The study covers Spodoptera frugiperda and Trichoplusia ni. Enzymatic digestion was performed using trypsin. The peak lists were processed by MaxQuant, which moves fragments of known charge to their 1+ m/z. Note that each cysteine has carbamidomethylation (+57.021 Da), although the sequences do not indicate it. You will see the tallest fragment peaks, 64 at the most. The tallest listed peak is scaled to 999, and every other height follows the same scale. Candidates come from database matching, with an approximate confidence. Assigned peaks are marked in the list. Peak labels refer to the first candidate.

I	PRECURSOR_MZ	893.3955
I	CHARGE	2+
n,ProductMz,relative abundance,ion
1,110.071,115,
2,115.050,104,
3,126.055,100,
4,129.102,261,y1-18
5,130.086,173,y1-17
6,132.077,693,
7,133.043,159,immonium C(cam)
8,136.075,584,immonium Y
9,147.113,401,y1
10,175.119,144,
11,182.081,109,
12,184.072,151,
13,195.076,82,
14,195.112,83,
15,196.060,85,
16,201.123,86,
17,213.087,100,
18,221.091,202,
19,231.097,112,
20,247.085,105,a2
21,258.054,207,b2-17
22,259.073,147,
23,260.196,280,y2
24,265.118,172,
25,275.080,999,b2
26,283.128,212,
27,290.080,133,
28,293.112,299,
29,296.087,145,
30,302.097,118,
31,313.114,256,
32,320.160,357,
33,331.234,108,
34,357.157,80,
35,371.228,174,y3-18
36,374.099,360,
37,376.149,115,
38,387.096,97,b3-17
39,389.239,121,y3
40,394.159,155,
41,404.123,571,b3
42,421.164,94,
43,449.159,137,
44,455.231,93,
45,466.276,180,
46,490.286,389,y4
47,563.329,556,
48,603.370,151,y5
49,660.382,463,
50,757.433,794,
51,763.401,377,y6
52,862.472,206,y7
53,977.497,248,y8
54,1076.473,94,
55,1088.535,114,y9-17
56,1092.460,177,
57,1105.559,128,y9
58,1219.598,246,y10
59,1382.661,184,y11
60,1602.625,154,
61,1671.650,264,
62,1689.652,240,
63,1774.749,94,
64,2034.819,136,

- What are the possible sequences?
  NCEYNQDVCLTEIK (99%)

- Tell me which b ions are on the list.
  b2 and b3.